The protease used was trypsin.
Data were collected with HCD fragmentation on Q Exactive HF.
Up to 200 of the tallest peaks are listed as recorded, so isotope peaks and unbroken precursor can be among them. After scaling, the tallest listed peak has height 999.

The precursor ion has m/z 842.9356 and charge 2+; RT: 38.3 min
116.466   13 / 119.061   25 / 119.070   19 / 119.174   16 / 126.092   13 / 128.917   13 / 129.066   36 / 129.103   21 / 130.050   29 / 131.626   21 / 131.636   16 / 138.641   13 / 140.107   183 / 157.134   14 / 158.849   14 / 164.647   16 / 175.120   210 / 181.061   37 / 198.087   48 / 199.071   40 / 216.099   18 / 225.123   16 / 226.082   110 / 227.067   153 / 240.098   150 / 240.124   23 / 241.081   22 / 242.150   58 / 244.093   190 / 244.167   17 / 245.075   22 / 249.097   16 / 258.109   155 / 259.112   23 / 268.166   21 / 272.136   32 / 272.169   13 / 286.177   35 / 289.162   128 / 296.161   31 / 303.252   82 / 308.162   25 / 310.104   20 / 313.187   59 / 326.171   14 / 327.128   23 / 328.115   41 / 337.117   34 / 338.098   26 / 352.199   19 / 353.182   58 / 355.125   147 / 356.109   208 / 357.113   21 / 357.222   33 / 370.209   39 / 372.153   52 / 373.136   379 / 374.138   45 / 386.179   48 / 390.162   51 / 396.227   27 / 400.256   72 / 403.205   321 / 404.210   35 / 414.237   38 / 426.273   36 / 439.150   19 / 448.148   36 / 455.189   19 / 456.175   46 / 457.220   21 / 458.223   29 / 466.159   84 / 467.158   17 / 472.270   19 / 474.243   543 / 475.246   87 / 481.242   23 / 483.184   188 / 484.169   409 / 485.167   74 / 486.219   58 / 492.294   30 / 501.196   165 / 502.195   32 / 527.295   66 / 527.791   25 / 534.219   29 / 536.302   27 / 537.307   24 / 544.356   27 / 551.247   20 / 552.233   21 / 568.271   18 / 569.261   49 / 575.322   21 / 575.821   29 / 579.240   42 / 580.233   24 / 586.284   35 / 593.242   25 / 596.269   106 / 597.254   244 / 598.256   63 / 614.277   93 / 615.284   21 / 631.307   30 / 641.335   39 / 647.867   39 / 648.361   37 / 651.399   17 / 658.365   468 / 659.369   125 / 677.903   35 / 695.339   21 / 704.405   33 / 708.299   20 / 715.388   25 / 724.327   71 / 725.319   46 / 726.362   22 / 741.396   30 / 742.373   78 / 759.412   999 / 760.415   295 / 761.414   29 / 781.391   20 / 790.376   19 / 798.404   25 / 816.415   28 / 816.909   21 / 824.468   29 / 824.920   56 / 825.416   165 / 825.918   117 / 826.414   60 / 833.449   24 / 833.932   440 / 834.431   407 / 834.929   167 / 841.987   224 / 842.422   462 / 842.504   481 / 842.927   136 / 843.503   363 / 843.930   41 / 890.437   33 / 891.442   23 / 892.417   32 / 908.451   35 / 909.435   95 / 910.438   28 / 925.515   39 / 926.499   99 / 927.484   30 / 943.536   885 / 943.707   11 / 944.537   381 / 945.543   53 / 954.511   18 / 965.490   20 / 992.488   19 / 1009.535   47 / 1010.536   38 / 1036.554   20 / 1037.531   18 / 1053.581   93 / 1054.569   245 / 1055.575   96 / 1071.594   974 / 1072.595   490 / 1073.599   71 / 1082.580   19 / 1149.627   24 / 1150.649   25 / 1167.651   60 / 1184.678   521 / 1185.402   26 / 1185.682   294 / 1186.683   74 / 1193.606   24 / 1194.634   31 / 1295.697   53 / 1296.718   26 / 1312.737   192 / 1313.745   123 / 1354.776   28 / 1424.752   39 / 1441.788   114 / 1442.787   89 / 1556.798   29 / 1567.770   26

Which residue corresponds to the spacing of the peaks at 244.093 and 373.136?
That is a gap of 129.043, so it matches glutamate (E) (residue mass 129.043).

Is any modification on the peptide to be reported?
Yes, the peptide has propionylation on K7 and propionylation on K9.

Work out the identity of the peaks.
175.12	y1
216.10	a2
226.08	b2-H2O
227.07	b2-NH3
240.10	EQ-H2O internal
242.15	QL internal
244.09	b2
245.08	DE internal
258.11	EQ internal
259.11	EQ internal M+1
268.17	K[Propionyl]T-H2O internal
272.14	y2-NH3
286.18	K[Propionyl]T internal
289.16	y2
313.19	QK[Propionyl] internal
355.13	b3-H2O
356.11	b3-NH3
357.11	b3-NH3 M+1
370.21	QLQ internal
373.14	b3
374.14	b3 M+1
386.18	y3-NH3
396.23	QK[Propionyl]T-H2O internal
403.21	y3
404.21	y3 M+1
414.24	QK[Propionyl]T internal
426.27	LQK[Propionyl] internal
457.22	y4-NH3
472.27	y7++
474.24	y4
475.25	y4 M+1
483.18	b4-H2O
484.17	b4-NH3
485.17	b4-NH3 M+1
486.22	DEQL internal
501.20	b4
502.20	b4 M+1
527.30	y8-H2O++
527.79	y8-H2O++ M+1
536.30	y8++
586.28	a5
596.27	b5-H2O
597.25	b5-NH3
598.26	b5-NH3 M+1
614.28	b5
615.28	b5 M+1
641.34	y5-NH3
647.87	y10-H2O++
658.37	y5
659.37	y5 M+1
724.33	b6-H2O
741.40	y6-H2O
759.41	y6
760.42	y6 M+1
761.41	y6 M+2
833.93	p-H2O++
834.43	p-H2O++ M+1
834.93	p-H2O++ M+2
908.45	b7-H2O
909.44	b7-NH3
910.44	b7-NH3 M+1
925.52	y7-H2O
926.50	y7-NH3
943.54	y7
944.54	y7 M+1
945.54	y7 M+2
1053.58	y8-H2O
1054.57	y8-NH3
1055.58	y8-NH3 M+1
1071.59	y8
1072.60	y8 M+1
1073.60	y8 M+2
1167.65	y9-NH3
1184.68	y9
1185.68	y9 M+1
1186.68	y9 M+2
1312.74	y10
1313.75	y10 M+1
1424.75	y11-NH3
1441.79	y11
1442.79	y11 M+1
1556.80	y12

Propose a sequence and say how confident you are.
QDEQLQK[Propionyl]TK[Propionyl]ANNR (high, 90%)

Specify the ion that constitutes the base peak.
m/z: 759.412 | Ion: y6 | Description: the last 6 residues (TKANNR), charge 1+

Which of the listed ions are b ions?
b2, b3, b4 and b5.

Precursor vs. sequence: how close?
m/z calculated: 842.9343. Resulting error: +1.6 ppm.

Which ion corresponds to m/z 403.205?
The peak at m/z 403.205 is assigned to y3, which represents the last 3 residues (NNR), charge 1+.